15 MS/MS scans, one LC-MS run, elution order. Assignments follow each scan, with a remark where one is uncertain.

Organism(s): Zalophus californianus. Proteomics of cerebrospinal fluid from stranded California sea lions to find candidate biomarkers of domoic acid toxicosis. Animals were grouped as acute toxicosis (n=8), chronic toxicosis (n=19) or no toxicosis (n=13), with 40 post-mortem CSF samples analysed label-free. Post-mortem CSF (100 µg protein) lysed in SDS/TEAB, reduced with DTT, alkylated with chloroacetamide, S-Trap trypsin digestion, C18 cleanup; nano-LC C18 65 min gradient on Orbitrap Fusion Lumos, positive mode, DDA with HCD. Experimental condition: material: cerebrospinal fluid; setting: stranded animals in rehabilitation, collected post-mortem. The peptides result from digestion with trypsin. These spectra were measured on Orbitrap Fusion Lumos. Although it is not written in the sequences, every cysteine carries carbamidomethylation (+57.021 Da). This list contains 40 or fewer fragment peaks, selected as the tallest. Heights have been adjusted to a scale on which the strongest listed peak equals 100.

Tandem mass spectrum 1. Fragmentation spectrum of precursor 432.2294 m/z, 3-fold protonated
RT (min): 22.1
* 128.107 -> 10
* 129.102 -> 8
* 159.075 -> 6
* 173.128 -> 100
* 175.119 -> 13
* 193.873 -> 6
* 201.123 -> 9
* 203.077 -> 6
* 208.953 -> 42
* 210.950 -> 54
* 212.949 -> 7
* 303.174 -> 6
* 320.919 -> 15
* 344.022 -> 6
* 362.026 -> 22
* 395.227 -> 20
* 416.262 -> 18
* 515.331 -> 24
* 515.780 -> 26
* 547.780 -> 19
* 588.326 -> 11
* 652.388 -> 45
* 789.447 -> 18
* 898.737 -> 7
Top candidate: TVSAM[+15.9949]HHVLQR
Estimated confidence: 0.99
Elemental formula: C54H91N19O16S
Mass error: +4.0 ppm
Matched intensity: 61%
Bond coverage: 7 of 10
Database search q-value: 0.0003
Fragment assignments: 173.13 -> a2 | 652.39 -> y5 | 515.78 -> y9-64^2 | 515.33 -> y4 | 395.23 -> y6^2 | 547.78 -> y9^2 | 416.26 -> y3 | 789.45 -> y6 | 175.12 -> y1 | 201.12 -> b2 | 303.17 -> y2 | 159.08 -> internal-SA

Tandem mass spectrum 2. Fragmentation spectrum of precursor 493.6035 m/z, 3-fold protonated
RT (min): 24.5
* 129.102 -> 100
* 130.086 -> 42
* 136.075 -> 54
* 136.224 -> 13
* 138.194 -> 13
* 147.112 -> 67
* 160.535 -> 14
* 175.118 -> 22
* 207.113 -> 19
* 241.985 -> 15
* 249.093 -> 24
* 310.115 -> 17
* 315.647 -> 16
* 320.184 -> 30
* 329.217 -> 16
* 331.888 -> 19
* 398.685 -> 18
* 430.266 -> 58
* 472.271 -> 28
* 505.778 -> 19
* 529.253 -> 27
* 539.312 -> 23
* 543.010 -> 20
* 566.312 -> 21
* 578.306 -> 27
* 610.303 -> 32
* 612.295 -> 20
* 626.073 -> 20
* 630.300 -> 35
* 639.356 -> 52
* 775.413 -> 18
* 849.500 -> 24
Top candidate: M[+15.9949]RPQTPIHQNLK
Estimated confidence: 0.90
Elemental formula: C63H107N21O18S
Mass error: +4.3 ppm
Matched intensity: 47%
Bond coverage: 5 of 11
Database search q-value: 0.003
Fragment assignments: 129.10 -> y1-18 | 147.11 -> y1 | 639.36 -> y5 | 130.09 -> y1-17 | 630.30 -> b5 | 610.30 -> b10^2 | 320.18 -> y5^2 | 529.25 -> b4 | 849.50 -> y7 | 612.30 -> b5-18

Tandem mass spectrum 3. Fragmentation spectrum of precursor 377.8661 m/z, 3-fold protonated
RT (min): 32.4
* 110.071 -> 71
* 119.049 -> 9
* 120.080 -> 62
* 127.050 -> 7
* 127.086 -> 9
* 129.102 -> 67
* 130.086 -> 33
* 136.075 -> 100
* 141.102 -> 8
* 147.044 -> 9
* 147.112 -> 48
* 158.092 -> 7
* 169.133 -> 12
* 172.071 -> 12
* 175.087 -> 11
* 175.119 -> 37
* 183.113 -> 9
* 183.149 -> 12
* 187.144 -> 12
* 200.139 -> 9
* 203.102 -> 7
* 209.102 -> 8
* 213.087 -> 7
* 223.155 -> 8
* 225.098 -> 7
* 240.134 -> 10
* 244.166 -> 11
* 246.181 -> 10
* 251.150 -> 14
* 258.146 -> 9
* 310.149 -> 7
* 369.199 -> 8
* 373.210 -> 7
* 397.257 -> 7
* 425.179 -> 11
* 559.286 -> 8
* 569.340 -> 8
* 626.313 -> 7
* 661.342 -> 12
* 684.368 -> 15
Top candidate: YGNIDTAHLK
Estimated confidence: 0.90
Elemental formula: C50H78N14O16
Mass error: +3.9 ppm
Matched intensity: 51%
Bond coverage: 4 of 9
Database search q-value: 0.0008
Fragment assignments: 136.08 -> Y immonium | 110.07 -> H immonium | 129.10 -> y1-18 | 147.11 -> y1 | 130.09 -> y1-17 | 684.37 -> y6 | 425.18 -> internal-DTAH | 569.34 -> y5 | 310.15 -> internal-TAH | 397.26 -> y3

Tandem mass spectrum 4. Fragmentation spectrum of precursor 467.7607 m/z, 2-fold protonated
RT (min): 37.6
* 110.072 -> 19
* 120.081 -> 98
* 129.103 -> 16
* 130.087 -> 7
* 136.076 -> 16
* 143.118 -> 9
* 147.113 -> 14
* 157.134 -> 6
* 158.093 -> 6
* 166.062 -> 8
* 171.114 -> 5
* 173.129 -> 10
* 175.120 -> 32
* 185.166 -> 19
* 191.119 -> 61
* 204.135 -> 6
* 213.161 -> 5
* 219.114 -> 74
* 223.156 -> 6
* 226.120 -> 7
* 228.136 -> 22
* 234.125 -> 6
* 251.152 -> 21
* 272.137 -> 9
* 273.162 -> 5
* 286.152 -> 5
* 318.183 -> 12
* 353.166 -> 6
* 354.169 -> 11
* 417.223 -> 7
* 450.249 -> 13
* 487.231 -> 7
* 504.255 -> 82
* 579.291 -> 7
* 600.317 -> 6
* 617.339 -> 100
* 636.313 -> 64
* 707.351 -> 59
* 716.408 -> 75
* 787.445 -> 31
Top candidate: FAVLSQNR
Estimated confidence: 0.99
Elemental formula: C41H67N13O12
Mass error: +3.9 ppm
Matched intensity: 66%
Bond coverage: 6 of 7
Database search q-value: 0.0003
Fragment assignments: 617.34 -> y5 | 120.08 -> F immonium | 504.26 -> y4 | 716.41 -> y6 | 219.11 -> b2 | 191.12 -> a2 | 175.12 -> y1 | 787.45 -> y7 | 185.17 -> internal-VL-28 | 318.18 -> b3 | 272.14 -> y2-17 | 143.12 -> internal-AV-28 | 487.23 -> y4-17 | 417.22 -> y3 | 600.32 -> y5-17 | 158.09 -> y1-17 | 213.16 -> internal-VL | 171.11 -> internal-AV

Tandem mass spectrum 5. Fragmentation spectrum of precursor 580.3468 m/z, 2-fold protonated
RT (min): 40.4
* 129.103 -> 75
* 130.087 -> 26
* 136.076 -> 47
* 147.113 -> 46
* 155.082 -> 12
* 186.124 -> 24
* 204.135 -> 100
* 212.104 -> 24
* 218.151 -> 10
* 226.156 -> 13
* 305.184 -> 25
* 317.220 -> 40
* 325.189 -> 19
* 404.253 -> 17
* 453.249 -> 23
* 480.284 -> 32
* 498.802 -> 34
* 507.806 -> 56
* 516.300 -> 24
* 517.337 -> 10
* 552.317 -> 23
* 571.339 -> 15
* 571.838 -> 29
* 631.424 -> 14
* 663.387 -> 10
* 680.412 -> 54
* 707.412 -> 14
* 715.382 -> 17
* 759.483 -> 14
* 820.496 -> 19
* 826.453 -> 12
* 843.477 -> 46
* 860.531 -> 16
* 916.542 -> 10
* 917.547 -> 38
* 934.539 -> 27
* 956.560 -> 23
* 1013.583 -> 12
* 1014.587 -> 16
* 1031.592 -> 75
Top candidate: KPNLQVYLGK
Estimated confidence: 0.99
Elemental formula: C54H90N14O14
Mass error: +2.5 ppm
Matched intensity: 76%
Bond coverage: 8 of 9
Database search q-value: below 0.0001
Fragment assignments: 204.14 -> y2 | 1031.59 -> y9 | 129.10 -> y1-18 | 680.41 -> b6 | 136.08 -> Y immonium | 843.48 -> b7 | 147.11 -> y1 | 317.22 -> y3 | 480.28 -> y4 | 571.84 -> prec-17^2 | 934.54 -> y8 | 130.09 -> y1-17 | 516.30 -> y9^2 | 186.12 -> y2-18 | 212.10 -> internal-PN | 552.32 -> internal-PNLQV | 956.56 -> b8 | 453.25 -> internal-PNLQ | 325.19 -> internal-PNL | 820.50 -> y7 | 715.38 -> internal-PNLQVY | 571.34 -> prec-18^2 | 707.41 -> y6 | 226.16 -> b2 | 1013.58 -> b9 | 826.45 -> b7-17 | 663.39 -> b6-17

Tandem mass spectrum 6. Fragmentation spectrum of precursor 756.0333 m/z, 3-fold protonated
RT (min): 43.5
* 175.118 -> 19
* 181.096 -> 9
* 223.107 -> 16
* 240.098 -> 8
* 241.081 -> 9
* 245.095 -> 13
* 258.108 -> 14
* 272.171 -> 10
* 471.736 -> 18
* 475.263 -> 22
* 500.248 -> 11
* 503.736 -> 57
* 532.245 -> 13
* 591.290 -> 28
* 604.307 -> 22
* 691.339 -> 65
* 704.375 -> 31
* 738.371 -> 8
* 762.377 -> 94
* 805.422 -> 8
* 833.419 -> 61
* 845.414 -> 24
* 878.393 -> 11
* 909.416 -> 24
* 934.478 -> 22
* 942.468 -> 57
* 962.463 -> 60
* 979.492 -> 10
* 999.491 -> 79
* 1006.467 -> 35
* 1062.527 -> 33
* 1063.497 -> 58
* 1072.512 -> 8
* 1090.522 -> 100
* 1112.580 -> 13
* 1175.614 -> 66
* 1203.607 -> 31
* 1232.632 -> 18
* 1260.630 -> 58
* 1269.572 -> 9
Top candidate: AYRAELEEQLGPM[+15.9949]ASETQAR
Estimated confidence: 0.99
Elemental formula: C94H152N28O35S
Mass error: +3.8 ppm
Matched intensity: 92%
Bond coverage: 13 of 19
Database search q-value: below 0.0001
Fragment assignments: 1090.52 -> b9 | 762.38 -> y7 | 999.49 -> y10-64 | 1175.61 -> a10 | 691.34 -> y6 | 833.42 -> b7 | 962.46 -> b8 | 1260.63 -> b11 | 1063.50 -> y10 | 942.47 -> y9-64 | 503.74 -> y9^2 | 1006.47 -> y9 | 1062.53 -> a9 | 704.38 -> b6 | 1203.61 -> b10 | 591.29 -> b5 | 845.41 -> y8-64 | 909.42 -> y8 | 475.26 -> y4 | 604.31 -> y5 | 175.12 -> y1 | 471.74 -> y9-64^2 | 1232.63 -> a11 | 258.11 -> internal-EQ | 1112.58 -> y11-64 | 245.10 -> internal-PM[+15.9949] | 532.25 -> y10^2 | 500.25 -> y10-64^2 | 240.10 -> internal-EQ-18 | 805.42 -> a7 | 1072.51 -> b9-18

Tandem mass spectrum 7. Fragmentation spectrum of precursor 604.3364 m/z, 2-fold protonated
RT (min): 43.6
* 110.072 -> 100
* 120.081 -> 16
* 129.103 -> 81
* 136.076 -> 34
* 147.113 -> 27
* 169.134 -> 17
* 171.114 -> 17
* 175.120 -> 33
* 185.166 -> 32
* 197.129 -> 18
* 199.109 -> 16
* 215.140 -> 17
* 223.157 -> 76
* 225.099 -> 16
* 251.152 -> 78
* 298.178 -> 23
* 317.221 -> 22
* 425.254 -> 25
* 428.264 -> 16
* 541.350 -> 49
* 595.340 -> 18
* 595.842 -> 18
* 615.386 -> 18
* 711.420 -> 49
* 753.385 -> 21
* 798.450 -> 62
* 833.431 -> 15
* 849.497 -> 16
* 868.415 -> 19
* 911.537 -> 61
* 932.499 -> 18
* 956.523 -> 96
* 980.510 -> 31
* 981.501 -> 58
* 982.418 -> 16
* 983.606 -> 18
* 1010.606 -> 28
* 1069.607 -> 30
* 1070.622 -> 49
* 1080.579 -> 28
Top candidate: KVLNSFSDGLK
Estimated confidence: 0.75
Fragment assignments: 129.10 -> y1-18 | 980.51 -> y9 | 147.11 -> y1 | 317.22 -> y3 | 753.39 -> y7 | 595.84 -> prec-18^2 iso1 | 595.34 -> prec-18^2 | 120.08 -> F immonium

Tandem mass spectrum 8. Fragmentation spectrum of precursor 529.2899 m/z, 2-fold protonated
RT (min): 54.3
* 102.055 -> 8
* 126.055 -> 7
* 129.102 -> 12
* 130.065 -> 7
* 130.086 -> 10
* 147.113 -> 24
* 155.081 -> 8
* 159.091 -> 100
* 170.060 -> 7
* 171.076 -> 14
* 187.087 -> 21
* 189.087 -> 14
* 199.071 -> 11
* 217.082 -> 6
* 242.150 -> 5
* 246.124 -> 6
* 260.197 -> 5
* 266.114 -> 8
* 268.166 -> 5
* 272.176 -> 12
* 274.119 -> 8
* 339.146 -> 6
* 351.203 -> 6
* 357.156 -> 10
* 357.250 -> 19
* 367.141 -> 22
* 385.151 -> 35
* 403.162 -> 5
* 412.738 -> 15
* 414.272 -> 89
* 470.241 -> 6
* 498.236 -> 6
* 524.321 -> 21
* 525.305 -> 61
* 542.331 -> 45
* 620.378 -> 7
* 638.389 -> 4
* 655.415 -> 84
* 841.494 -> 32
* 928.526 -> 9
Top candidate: ESWLQGPLK
Estimated confidence: 0.99
Elemental formula: C49H76N12O14
Mass error: +4.6 ppm
Matched intensity: 80%
Bond coverage: 8 of 8
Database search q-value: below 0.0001
Fragment assignments: 159.09 -> W immonium | 414.27 -> y4 | 655.42 -> y6 | 525.31 -> y5-17 | 542.33 -> y5 | 385.15 -> b3-18 | 841.49 -> y7 | 147.11 -> y1 | 357.25 -> y3 | 412.74 -> y7-17^2 | 189.09 -> a2 | 129.10 -> y1-18 | 199.07 -> b2-18 | 130.09 -> y1-17 | 928.53 -> y8 | 102.06 -> a1 | 155.08 -> internal-GP | 274.12 -> internal-SW | 246.12 -> internal-SW-28 | 498.24 -> b4-18 | 217.08 -> b2 | 268.17 -> internal-GPL | 242.15 -> internal-LQ | 260.20 -> y2 | 403.16 -> b3 | 638.39 -> y6-17

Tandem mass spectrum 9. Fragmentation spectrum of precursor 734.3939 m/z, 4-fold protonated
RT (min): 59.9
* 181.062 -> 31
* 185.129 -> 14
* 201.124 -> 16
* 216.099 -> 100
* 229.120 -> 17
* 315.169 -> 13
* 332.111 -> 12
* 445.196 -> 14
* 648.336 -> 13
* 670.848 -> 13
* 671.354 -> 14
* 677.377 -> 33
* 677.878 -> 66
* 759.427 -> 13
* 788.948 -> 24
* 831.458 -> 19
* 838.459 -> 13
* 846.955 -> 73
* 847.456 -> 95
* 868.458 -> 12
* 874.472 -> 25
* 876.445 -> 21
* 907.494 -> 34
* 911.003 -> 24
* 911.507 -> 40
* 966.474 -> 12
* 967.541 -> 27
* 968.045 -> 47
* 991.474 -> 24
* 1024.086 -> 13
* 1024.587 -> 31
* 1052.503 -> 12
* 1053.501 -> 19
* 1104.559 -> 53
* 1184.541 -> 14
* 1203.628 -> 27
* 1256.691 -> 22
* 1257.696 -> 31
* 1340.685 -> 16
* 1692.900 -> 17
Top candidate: SQVETDDLILKPGVVHVIDIDRSEEK
Estimated confidence: 0.90
Elemental formula: C127H212N34O45
Mass error: +4.1 ppm
Matched intensity: 70%
Bond coverage: 12 of 25
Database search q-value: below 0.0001
Fragment assignments: 216.10 -> b2 | 847.46 -> y15^2 iso1 | 846.96 -> y15^2 | 1104.56 -> y9 | 968.05 -> y17^2 iso1 | 911.51 -> y16^2 iso1 | 907.49 -> b17-17^2 | 1024.59 -> y18^2 iso1 | 967.54 -> y17^2 | 1203.63 -> y10 | 911.00 -> y16^2 | 991.47 -> y8 | 1256.69 -> b23-18^2 | 876.45 -> y7 | 1692.90 -> y15 | 229.12 -> internal-VE | 201.12 -> internal-VE-28 | 1340.69 -> y11 | 671.35 -> y11^2 iso1 | 445.20 -> internal-VETD | 315.17 -> b3 | 670.85 -> y11^2 | 1024.09 -> y18^2 | 648.34 -> y5 | 332.11 -> internal-TDD

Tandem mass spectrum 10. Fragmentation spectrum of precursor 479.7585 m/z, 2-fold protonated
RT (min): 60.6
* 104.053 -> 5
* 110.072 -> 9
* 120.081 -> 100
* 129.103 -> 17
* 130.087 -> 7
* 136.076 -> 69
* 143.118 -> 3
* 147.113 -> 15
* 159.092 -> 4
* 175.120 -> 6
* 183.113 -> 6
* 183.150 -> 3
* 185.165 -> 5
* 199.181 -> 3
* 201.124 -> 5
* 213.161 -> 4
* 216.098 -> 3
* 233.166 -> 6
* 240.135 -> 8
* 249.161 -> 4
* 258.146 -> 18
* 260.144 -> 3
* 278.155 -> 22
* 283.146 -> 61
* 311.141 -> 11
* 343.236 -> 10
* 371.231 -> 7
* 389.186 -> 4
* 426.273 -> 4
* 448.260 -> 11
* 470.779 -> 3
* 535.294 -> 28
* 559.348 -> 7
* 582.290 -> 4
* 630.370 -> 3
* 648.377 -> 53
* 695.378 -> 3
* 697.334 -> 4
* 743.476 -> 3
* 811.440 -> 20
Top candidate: FYLSGLMK
Estimated confidence: 0.99
Elemental formula: C46H71N9O11S
Mass error: +3.2 ppm
Matched intensity: 84%
Bond coverage: 6 of 7
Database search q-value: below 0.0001
Fragment assignments: 120.08 -> F immonium | 136.08 -> Y immonium | 283.15 -> a2 | 648.38 -> y6 | 535.29 -> y5 | 278.16 -> y2 | 811.44 -> y7 | 258.15 -> internal-LSG | 129.10 -> y1-18 | 147.11 -> y1 | 311.14 -> b2 | 448.26 -> y4 | 240.14 -> internal-LSG-18 | 130.09 -> y1-17 | 371.23 -> internal-LSGL | 183.11 -> internal-LS-18 | 104.05 -> M immonium | 201.12 -> internal-LS | 389.19 -> internal-SGLM | 630.37 -> y6-18 | 260.14 -> y2-18

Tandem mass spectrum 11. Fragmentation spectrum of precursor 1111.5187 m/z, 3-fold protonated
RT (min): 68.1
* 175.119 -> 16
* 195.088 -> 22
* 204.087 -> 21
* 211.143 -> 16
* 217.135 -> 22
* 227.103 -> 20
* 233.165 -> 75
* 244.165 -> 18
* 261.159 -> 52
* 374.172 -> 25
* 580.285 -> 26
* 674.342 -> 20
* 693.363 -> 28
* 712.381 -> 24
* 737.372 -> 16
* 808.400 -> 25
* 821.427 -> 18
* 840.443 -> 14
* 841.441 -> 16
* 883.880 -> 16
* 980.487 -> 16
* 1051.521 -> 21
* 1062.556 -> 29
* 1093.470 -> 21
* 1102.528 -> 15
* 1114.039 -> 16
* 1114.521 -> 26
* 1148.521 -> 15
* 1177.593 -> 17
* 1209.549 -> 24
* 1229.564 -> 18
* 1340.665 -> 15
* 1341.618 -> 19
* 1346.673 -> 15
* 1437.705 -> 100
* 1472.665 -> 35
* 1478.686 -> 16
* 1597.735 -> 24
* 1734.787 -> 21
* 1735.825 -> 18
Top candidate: FLEPFEIDDHQQVHCPYDQLQIYANGR
Estimated confidence: 0.90
Elemental formula: C149H214N40O46S
Mass error: -0.4 ppm
Matched intensity: 53%
Bond coverage: 12 of 26
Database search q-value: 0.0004
Fragment assignments: 1437.71 -> y12 | 233.17 -> a2 | 261.16 -> b2 | 1062.56 -> y9 | 693.36 -> y6 | 580.29 -> y5 | 374.17 -> internal-EPF | 1597.74 -> y13 | 1734.79 -> y14 | 227.10 -> internal-EP | 1341.62 -> y22-17^2 | 821.43 -> y7 | 1735.83 -> b14 | 1177.59 -> y10 | 1114.04 -> y18^2 | 175.12 -> y1 | 1340.67 -> y11

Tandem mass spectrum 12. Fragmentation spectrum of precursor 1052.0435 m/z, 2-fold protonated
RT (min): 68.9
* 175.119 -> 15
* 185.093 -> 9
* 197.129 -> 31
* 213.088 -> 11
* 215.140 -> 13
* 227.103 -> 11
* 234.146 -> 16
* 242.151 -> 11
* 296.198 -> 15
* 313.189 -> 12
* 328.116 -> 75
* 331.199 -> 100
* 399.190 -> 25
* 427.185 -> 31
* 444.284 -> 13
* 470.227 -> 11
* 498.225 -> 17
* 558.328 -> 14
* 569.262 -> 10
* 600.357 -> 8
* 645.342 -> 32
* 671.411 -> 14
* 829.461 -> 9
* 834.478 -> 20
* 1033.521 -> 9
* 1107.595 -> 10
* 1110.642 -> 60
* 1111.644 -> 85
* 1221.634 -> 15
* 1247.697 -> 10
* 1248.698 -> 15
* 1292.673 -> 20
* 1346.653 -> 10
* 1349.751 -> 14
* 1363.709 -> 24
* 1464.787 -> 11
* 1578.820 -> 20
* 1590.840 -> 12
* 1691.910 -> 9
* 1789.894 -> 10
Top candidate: LTVPDDVAANCIYLNIPSK
Estimated confidence: 0.99
Elemental formula: C93H151N23O30S
Mass error: +0.3 ppm
Matched intensity: 55%
Bond coverage: 12 of 18
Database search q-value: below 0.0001
Fragment assignments: 331.20 -> y3 | 328.12 -> internal-PDD | 427.19 -> internal-VPDD | 197.13 -> b2-18 | 1363.71 -> y12 | 1292.67 -> y11 | 834.48 -> y7 | 498.23 -> internal-PDDVA | 234.15 -> y2 | 1221.63 -> y10 | 296.20 -> b3-18 | 671.41 -> y6 | 558.33 -> y5 | 444.28 -> y4 | 215.14 -> b2 | 313.19 -> y3-18 | 242.15 -> internal-VAA | 569.26 -> internal-PDDVAA | 1107.60 -> y9 | 1789.89 -> y16
Apparently also in the isolation window: VAIQLNDTHPALAIPELMR (2+, m/z 1051.58): 175.12 -> y1 | 645.34 -> y5 | 829.46 -> y7 | 1110.64 -> y10 | 1247.70 -> y11

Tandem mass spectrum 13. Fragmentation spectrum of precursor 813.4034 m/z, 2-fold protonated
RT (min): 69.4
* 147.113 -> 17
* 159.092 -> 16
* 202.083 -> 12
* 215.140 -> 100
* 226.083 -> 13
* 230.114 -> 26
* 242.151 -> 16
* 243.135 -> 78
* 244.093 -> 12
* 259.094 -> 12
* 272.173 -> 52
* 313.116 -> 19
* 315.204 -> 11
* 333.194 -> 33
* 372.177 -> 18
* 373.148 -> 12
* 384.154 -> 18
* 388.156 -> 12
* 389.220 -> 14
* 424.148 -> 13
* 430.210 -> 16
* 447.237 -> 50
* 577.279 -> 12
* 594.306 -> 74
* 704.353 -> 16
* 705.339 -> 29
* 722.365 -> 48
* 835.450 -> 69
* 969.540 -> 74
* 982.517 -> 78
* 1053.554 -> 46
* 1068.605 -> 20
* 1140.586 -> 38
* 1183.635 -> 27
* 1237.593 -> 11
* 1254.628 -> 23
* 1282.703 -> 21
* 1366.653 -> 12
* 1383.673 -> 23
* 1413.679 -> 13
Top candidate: LEENSAFLQFNWK
Estimated confidence: 0.99
Elemental formula: C76H108N18O22
Mass error: +2.3 ppm
Matched intensity: 72%
Bond coverage: 11 of 12
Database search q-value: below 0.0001
Fragment assignments: 215.14 -> a2 | 243.14 -> b2 | 982.52 -> y7 | 594.31 -> y4 | 835.45 -> y6 | 447.24 -> y3 | 722.37 -> y5 | 1053.55 -> y8 | 1140.59 -> y9 | 333.19 -> y2 | 705.34 -> y5-17 | 1254.63 -> y10 | 1383.67 -> y11 | 372.18 -> b3 | 147.11 -> y1 | 159.09 -> W immonium | 242.15 -> internal-LQ | 430.21 -> y3-17 | 389.22 -> internal-FLQ | 226.08 -> internal-EN-18 | 202.08 -> internal-NS | 577.28 -> y4-17 | 1366.65 -> y11-17 | 244.09 -> internal-EN | 259.09 -> internal-EE | 1237.59 -> y10-17

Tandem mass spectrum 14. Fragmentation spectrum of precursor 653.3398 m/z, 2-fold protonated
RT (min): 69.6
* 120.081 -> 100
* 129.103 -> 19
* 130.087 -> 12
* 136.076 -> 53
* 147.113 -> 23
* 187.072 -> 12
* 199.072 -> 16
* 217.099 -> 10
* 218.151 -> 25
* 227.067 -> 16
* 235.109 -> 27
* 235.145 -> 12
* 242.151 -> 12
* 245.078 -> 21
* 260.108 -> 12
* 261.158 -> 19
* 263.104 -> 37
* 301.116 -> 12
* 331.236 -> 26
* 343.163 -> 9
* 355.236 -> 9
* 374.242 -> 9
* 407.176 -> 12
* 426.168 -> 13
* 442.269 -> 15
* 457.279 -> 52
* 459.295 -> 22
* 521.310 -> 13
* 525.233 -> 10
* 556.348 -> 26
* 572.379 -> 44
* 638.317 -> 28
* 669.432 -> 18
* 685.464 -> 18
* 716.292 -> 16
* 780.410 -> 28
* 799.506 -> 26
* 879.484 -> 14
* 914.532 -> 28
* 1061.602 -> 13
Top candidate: EDFDNLLQLAK
Estimated confidence: 0.99
Elemental formula: C58H92N14O20
Mass error: +2.9 ppm
Matched intensity: 51%
Bond coverage: 9 of 10
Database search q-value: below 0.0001
Fragment assignments: 120.08 -> F immonium | 572.38 -> y5 | 914.53 -> y8 | 331.24 -> y3 | 799.51 -> y7 | 218.15 -> y2 | 147.11 -> y1 | 459.30 -> y4 | 245.08 -> b2 | 129.10 -> y1-18 | 685.46 -> y6 | 716.29 -> b6-18 | 227.07 -> b2-18 | 442.27 -> y4-17 | 1061.60 -> y9 | 130.09 -> y1-17 | 242.15 -> internal-LQ | 343.16 -> internal-DNL | 355.24 -> internal-LLQ
Apparently also in the isolation window: FDYVMQFLNK (2+, m/z 652.82): 261.16 -> y2 | 263.10 -> b2 | 374.24 -> y3 | 426.17 -> b3 | 521.31 -> y4 | 525.23 -> b4 | 780.41 -> y6 | 879.48 -> y7

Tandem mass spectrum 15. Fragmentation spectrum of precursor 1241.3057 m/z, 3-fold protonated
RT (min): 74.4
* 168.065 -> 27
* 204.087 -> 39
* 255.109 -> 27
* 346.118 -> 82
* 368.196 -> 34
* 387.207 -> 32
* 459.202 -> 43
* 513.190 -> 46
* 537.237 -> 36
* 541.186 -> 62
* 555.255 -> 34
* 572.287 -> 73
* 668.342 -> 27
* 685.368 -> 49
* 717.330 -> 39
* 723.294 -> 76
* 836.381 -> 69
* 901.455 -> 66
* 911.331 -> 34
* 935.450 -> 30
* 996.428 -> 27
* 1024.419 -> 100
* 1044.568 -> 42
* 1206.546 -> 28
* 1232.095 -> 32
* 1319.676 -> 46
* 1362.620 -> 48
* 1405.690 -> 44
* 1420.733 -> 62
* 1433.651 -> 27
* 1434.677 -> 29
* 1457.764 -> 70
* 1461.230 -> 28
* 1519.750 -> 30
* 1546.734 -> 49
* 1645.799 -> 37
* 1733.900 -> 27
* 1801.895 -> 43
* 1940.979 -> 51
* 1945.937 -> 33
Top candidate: NACLLLVQPHDASDLQNVEALTFQHNFLTWVK
Estimated confidence: 0.90
Elemental formula: C168H257N45O49S
Mass error: +6.2 ppm
Matched intensity: 35%
Bond coverage: 10 of 31
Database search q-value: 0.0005
Fragment assignments: 346.12 -> b3 | 572.29 -> b5 | 1420.73 -> y11 | 685.37 -> b6 | 1319.68 -> y10 | 1405.69 -> y24^2 | 459.20 -> b4 | 1044.57 -> y8 | 1645.80 -> b29^2 | 555.26 -> b5-17 | 387.21 -> internal-CLL | 1461.23 -> y25-17^2 | 668.34 -> b6-17 | 1733.90 -> y14